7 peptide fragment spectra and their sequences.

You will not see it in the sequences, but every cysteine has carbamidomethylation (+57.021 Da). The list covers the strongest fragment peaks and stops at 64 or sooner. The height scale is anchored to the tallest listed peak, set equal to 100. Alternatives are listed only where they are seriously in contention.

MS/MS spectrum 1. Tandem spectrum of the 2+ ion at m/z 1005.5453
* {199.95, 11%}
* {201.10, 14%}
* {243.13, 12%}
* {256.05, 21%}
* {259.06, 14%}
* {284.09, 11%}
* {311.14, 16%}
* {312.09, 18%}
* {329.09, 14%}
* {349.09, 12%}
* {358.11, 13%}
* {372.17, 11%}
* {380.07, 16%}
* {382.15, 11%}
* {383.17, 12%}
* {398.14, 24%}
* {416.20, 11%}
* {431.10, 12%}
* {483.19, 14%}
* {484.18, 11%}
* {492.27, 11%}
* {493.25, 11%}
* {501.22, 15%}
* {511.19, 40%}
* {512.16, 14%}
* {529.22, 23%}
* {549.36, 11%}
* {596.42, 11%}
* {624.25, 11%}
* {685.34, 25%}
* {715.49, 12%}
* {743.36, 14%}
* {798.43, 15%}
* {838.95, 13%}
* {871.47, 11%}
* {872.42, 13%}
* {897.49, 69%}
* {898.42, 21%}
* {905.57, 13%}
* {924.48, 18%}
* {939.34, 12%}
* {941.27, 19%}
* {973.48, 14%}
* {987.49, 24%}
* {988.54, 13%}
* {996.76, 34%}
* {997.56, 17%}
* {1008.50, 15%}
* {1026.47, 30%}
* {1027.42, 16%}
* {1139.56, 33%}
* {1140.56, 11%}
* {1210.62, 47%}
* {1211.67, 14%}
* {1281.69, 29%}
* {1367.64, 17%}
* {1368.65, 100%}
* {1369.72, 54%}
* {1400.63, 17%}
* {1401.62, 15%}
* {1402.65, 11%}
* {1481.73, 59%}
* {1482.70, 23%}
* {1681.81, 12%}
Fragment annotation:
mz,ion
284.09,y2 +EK[Label:13C(6)15N(2)]
549.36,y4 +K[Label:13C(6)15N(2)]E
685.34,y5 +K[Label:13C(6)15N(2)]
897.49,y7 +PD
1026.47,y8 +E
1139.56,y9 +I
1210.62,y10 +A
1281.69,y11 +A
1368.65,y12 +S
1481.73,y13 +I
1681.81,y15 +SL
905.57,y16(2+) +Q
201.10,b2 +EA
329.09,b3 +Q
416.20,b4 +S
529.22,b5 +L
871.47,b9
1008.50,y8-H2O
311.14,b3-H2O
312.09,b3-NH3
398.14,b4-H2O
511.19,b5-H2O
624.25,b6-H2O
501.22,a5
996.76,p-H2O(2+)
898.42,y7+i
1027.42,y8+i
1140.56,y9+i
1211.67,y10+i
1369.72,y12+i
1482.70,y13+i
Interpretation: EAQSLISAAIEPDK[Label:13C(6)15N(2)]K[Label:13C(6)15N(2)]EEK[Label:13C(6)15N(2)], almost certain
Matched intensity: 64%
Source protein: Serine/arginine-rich splicing factor 11 (SRSF11, Q05519)

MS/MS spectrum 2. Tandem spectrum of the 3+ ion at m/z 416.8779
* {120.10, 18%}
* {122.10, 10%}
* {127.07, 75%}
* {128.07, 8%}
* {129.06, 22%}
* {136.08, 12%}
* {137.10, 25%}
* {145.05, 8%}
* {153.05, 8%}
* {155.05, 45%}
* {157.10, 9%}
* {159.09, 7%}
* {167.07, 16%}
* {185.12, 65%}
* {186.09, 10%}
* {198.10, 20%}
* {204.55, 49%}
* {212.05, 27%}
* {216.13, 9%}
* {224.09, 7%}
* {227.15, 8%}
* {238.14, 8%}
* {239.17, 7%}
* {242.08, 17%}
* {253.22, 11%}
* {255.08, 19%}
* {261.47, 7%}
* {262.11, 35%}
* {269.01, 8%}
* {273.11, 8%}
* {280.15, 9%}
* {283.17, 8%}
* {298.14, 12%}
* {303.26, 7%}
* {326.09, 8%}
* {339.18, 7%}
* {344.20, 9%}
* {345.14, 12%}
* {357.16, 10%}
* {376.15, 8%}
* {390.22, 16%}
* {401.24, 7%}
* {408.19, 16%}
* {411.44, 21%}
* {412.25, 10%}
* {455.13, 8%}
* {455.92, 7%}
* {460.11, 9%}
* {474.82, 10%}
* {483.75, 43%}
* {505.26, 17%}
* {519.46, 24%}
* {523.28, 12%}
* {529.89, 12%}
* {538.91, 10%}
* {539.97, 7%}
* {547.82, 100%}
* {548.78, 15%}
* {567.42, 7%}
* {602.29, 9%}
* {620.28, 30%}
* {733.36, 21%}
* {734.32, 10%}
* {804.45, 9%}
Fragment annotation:
mz,ion
185.12,y1 +R[Label:13C(6)15N(4)]
408.19,y3 +GR[Label:13C(6)15N(4)]
204.55,y3(2+)
523.28,y4 +D
262.11,y4(2+)
376.15,y6(2+) +LD
455.13,y8(2+) +SA
483.75,y9(2+) +G
519.46,y10(2+) +A
547.82,y11(2+) +G
155.05,b2 +GP
212.05,b3 +G
283.17,b4 +A
390.22,y3-H2O
505.26,y4-H2O
620.28,y5-H2O
137.10,b2-H2O
127.07,a2
Interpretation: GPGAGSALDDGR[Label:13C(6)15N(4)]R[Label:13C(6)15N(4)], almost certain
Matched intensity: 55%
Source protein: AP-2 complex subunit alpha-1 (AP2A1, O95782)

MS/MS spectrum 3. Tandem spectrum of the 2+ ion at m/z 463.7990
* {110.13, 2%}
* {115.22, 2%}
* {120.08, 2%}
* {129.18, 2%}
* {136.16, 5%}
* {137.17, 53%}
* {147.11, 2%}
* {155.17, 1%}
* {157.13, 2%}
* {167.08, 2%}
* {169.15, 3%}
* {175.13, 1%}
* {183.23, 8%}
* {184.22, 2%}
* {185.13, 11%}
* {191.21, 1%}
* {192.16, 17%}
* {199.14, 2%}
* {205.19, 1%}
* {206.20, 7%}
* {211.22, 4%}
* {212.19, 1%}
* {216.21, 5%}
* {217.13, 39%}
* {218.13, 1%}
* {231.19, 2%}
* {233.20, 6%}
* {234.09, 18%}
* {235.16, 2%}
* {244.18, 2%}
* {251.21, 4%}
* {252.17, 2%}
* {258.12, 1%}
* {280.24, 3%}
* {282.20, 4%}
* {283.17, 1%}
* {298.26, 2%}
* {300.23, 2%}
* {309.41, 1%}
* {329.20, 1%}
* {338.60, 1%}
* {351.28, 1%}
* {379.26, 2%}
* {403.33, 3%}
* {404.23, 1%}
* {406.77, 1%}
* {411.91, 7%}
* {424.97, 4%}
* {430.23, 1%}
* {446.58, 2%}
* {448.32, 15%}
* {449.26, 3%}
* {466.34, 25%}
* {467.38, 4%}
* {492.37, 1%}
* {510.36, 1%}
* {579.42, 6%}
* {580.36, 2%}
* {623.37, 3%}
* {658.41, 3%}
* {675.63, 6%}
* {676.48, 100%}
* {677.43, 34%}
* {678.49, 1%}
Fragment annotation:
mz,ion
185.13,y1 +R[Label:13C(6)15N(4)]
466.34,y4 +PAL
579.42,y5 +I
676.48,y6 +P
251.21,b2 +NK[Label:13C(6)15N(2)]
167.08,y1-H2O
280.24,y2-H2O
448.32,y4-H2O
233.20,b2-H2O
234.09,b2-NH3
467.38,y4+i
580.36,y5+i
677.43,y6+i
Interpretation: NK[Label:13C(6)15N(2)]PIPALR[Label:13C(6)15N(4)], almost certain
Matched intensity: 51%
Source protein: La-related protein 7 (LARP7, Q4G0J3)

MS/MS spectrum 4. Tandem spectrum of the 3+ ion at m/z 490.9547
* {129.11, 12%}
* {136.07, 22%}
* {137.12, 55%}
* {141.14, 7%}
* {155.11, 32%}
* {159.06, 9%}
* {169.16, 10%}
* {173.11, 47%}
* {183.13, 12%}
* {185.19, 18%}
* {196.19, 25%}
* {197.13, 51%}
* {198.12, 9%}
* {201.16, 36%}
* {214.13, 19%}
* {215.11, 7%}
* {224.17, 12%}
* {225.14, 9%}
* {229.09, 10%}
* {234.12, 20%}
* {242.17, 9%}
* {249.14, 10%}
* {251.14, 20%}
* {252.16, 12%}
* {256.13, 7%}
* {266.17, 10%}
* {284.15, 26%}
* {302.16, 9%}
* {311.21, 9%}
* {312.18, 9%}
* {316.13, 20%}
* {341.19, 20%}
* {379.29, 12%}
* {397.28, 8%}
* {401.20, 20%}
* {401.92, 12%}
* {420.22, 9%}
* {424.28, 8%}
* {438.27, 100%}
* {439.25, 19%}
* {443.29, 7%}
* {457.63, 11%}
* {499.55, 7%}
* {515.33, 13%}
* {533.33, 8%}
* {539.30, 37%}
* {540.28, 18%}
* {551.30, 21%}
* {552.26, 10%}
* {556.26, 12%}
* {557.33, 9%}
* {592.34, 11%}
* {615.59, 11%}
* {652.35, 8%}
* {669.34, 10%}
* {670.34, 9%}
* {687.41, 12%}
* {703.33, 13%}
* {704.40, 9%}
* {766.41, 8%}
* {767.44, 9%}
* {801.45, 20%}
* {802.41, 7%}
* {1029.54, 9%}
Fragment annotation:
mz,ion
155.11,y1 +K[Label:13C(6)15N(2)]
284.15,y2 +E
341.19,y3 +G
438.27,y4 +P
551.30,y5 +L
687.41,y6 +K[Label:13C(6)15N(2)]
801.45,y7 +N
401.20,y7(2+)
457.63,y8(2+) +I
1029.54,y9 +D
515.33,y9(2+)
615.59,y11(2+) +SL
242.17,b2 +QL
137.12,y1-H2O
266.17,y2-H2O
420.22,y4-H2O
533.33,y5-H2O
224.17,b2-H2O
311.21,b3-H2O
424.28,b4-H2O
539.30,b5-H2O
652.35,b6-H2O
766.41,b7-H2O
214.13,a2
439.25,y4+i
552.26,y5+i
802.41,y7+i
Interpretation: QLSLDINK[Label:13C(6)15N(2)]LPGEK[Label:13C(6)15N(2)], almost certain
Matched intensity: 49%

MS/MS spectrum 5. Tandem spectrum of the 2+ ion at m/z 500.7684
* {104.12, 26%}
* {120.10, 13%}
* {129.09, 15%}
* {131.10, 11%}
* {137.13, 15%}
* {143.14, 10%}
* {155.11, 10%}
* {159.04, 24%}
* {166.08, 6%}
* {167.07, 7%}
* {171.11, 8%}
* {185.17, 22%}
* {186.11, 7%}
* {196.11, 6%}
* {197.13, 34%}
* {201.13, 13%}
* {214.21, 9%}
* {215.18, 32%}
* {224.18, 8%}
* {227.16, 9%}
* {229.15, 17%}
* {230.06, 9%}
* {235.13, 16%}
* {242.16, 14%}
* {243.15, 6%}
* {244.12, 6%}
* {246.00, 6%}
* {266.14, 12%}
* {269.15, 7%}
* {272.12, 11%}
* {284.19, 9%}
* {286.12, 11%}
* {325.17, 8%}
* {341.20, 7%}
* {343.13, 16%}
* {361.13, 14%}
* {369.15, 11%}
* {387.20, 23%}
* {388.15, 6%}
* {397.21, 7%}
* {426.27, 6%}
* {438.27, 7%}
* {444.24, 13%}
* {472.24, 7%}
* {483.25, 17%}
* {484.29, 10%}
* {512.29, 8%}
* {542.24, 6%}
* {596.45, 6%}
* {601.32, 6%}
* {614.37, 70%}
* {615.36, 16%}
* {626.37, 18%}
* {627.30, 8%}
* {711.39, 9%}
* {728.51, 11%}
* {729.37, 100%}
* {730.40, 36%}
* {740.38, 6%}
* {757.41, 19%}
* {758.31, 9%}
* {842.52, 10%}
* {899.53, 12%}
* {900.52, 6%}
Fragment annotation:
mz,ion
185.17,y1 +R[Label:13C(6)15N(4)]
242.16,y2 +G
343.13,y3 +T
444.24,y4 +T
614.37,y6 +LG
729.37,y7 +D
842.52,y8 +I
899.53,y9 +G
159.04,b2 +TG
272.12,b3 +I
387.20,b4 +D
167.07,y1-H2O
224.18,y2-H2O
325.17,y3-H2O
426.27,y4-H2O
596.45,y6-H2O
711.39,y7-H2O
369.15,b4-H2O
131.10,a2
472.24,a5
388.15,b4+i
615.36,y6+i
730.40,y7+i
900.52,y9+i
Interpretation: TGIDLGTTGR[Label:13C(6)15N(4)], almost certain
Matched intensity: 49%
Source protein: RNA-binding protein 39 (RBM39, Q14498)

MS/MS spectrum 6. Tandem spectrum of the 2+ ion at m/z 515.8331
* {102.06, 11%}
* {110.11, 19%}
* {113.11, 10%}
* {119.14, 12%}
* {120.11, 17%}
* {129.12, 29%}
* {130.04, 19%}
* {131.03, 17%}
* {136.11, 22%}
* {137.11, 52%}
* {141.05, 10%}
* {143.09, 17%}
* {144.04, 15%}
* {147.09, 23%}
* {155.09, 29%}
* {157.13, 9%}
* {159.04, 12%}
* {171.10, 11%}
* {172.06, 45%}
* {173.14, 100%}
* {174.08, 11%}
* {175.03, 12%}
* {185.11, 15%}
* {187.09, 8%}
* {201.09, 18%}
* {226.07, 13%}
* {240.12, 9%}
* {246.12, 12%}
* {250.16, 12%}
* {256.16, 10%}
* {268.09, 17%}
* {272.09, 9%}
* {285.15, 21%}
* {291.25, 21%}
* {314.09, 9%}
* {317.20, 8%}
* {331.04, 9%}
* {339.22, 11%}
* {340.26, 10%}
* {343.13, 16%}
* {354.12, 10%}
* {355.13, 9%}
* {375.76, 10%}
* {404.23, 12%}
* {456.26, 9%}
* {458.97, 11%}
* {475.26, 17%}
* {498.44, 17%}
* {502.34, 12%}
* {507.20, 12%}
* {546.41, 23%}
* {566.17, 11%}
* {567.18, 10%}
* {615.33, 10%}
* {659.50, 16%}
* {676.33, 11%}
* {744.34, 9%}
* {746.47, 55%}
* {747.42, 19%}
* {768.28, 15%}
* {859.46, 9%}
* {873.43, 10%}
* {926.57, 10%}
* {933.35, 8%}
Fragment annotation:
mz,ion
155.09,y1 +K[Label:13C(6)15N(2)]
291.25,y2 +K[Label:13C(6)15N(2)]
404.23,y3 +L
475.26,y4 +A
546.41,y5 +A
659.50,y6 +L
746.47,y7 +S
458.97,y9(2+) +GL
172.06,b2 +NG
285.15,b3 +L
137.11,y1-H2O
268.09,b3-NH3
354.12,b4-H2O
859.46,b9-NH3 or y8
747.42,y7+i
Interpretation: NGLSLAALK[Label:13C(6)15N(2)]K[Label:13C(6)15N(2)], almost certain
Matched intensity: 33%
Source protein: Histone H1.5 (H1-5, P16401)

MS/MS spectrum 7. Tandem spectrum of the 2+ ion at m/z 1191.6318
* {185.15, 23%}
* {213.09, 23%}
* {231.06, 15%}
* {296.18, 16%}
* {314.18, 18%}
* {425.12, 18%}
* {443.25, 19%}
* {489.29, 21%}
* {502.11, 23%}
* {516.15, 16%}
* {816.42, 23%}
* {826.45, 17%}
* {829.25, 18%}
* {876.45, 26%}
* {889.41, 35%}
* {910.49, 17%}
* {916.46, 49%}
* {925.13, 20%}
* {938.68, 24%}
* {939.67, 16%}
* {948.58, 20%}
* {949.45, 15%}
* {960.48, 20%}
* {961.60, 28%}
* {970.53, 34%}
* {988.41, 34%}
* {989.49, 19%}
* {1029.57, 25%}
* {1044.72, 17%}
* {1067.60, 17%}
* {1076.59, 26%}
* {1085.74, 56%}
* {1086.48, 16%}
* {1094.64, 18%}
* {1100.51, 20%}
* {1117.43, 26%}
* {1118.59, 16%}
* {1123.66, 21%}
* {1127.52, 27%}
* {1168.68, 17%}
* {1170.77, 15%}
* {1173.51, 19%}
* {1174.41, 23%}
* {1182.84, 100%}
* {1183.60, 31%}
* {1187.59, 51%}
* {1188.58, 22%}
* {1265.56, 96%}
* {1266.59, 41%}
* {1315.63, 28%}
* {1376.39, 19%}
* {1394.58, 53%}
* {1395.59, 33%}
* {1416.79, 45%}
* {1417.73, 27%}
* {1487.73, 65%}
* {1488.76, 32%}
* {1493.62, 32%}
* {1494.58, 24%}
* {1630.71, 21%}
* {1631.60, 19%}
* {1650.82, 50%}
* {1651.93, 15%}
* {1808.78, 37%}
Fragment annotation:
mz,ion
489.29,y4
916.46,y8
1029.57,y9 +L
1100.51,y10 +A
1187.59,y11 +S
1315.63,y12 +Q
1416.79,y13 +T
1487.73,y14 +A
1650.82,y15 +Y
876.45,y16(2+) +T
1808.78,y17 +G
970.53,y18(2+) +M
1085.74,y20(2+) +TE
213.09,b2 +LV
314.18,b3 +T
443.25,b4 +E
1067.60,b10
961.60,y18-H2O(2+)
1076.59,y20-H2O(2+)
296.18,b3-H2O
425.12,b4-H2O
185.15,a2
1182.84,p-H2O(2+)
1188.58,y11+i
1417.73,y13+i
1488.76,y14+i
1651.93,y15+i
Interpretation: LVTEMGTYATQSALSSSR[Label:13C(6)15N(4)]PTK[Label:13C(6)15N(2)]K[Label:13C(6)15N(2)], almost certain
Matched intensity: 49%
Source protein: Coatomer subunit beta (COPB1, P53618)

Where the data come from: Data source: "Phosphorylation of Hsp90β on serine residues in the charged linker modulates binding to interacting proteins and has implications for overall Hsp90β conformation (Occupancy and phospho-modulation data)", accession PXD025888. The sample under study is from Homo sapiens. Instrument of acquisition: Orbitrap Fusion. Fragment masses are of low resolution, good to about 0.5 m/z.